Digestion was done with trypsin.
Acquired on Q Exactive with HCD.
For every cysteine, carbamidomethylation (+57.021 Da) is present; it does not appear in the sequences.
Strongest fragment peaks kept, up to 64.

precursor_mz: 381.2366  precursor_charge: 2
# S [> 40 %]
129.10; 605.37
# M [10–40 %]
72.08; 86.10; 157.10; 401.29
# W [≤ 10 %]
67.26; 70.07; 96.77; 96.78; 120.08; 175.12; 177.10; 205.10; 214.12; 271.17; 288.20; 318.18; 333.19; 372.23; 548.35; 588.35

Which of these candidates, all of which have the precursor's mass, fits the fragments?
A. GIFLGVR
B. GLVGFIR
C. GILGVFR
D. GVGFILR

GVGFILR, option D. Matched b and y ions stand at 2 for A, 2 for B, 1 for C and 7 for D.

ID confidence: 0.99
Fragment assignments:
- imm V, 72.08
- imm L/I, 86.10
- imm F, 120.08
- a2, 129.10
- b2, 157.10
- y1, 175.12
- int GF-CO, 177.10
- int GF, 205.10
- b3, 214.12
- y2-NH3, 271.17
- y2, 288.20
- int GFI, 318.18
- precursor-H2O++, 372.23
- y3, 401.29
- y4, 548.35
- y5-NH3, 588.35
- y5, 605.37